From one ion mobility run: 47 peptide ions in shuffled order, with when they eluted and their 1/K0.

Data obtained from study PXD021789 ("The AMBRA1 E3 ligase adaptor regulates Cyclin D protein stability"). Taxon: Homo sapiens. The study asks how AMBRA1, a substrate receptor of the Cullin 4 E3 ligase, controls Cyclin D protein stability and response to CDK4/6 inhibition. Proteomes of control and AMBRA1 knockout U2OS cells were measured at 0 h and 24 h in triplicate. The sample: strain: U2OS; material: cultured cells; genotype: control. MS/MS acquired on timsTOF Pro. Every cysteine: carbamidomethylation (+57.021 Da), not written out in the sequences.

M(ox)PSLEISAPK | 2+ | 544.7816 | 15.1 min | 0.871
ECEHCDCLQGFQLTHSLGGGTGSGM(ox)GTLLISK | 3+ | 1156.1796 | 23.6 min | 1.112
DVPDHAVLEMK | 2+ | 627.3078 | 14.7 min | 0.955
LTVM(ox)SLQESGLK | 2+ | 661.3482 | 17.3 min | 0.955
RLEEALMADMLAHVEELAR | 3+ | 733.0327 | 36.1 min | 1.035
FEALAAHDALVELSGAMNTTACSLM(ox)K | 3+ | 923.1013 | 31.4 min | 1.187
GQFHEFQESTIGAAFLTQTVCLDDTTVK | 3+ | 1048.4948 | 30.4 min | 1.255
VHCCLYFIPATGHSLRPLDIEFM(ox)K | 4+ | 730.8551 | 26.1 min | 0.956
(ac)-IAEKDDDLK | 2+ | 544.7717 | 19.9 min | 0.885
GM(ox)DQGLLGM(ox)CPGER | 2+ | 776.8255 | 12.7 min | 1.026
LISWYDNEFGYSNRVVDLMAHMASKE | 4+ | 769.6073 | 33.5 min | 0.978
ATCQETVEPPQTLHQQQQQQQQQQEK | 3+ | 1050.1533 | 10.3 min | 1.026
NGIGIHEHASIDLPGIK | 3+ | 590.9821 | 19.4 min | 0.885
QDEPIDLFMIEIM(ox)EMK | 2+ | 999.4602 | 38.6 min | 1.164
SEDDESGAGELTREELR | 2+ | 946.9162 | 12.9 min | 1.105
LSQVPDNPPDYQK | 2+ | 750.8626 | 12.0 min | 1.010
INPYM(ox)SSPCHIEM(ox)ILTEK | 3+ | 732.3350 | 21.9 min | 0.899
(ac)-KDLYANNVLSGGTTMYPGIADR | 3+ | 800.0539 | 20.5 min | 0.951
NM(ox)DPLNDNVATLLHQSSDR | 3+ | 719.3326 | 22.0 min | 0.983
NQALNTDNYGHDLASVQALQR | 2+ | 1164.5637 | 19.7 min | 1.265
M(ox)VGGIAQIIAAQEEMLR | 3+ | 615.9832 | 32.3 min | 0.895
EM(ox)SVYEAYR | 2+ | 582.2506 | 10.0 min | 0.911
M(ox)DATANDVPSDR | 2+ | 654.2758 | 4.9 min | 0.929
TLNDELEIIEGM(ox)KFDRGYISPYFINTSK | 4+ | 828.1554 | 30.4 min | 1.000
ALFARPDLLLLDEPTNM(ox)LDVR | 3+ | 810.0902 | 31.2 min | 0.965
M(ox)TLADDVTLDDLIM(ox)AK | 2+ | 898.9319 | 27.8 min | 1.145
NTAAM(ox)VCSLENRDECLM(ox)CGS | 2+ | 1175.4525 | 15.7 min | 1.218
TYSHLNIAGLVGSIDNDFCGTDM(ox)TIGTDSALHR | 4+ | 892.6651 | 30.8 min | 1.113
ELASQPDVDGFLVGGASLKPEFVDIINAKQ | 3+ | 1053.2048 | 33.7 min | 1.104
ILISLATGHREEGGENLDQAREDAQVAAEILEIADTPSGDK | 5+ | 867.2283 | 32.9 min | 1.091
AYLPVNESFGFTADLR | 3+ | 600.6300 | 28.2 min | 0.911
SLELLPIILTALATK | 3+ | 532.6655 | 45.2 min | 0.873
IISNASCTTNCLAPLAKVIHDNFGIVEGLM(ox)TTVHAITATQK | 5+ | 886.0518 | 39.6 min | 1.121
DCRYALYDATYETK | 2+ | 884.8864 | 16.1 min | 1.092
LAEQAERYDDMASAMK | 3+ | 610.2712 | 11.8 min | 0.880
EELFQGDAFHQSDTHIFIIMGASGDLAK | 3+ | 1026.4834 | 29.6 min | 1.152
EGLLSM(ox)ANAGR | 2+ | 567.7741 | 11.2 min | 0.888
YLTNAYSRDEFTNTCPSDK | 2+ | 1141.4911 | 14.8 min | 1.224
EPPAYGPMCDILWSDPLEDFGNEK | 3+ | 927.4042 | 35.9 min | 1.035
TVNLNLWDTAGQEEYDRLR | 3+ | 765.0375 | 25.1 min | 0.996
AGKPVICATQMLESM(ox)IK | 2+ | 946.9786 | 22.2 min | 1.181
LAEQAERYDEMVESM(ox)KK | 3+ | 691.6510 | 13.3 min | 0.949
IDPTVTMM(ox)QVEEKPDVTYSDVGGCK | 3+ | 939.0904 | 20.8 min | 1.015
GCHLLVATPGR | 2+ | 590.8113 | 11.5 min | 0.911
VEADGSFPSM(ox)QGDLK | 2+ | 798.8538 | 13.2 min | 1.050
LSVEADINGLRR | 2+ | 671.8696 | 17.1 min | 1.014
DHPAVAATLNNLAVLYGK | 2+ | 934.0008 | 26.7 min | 1.170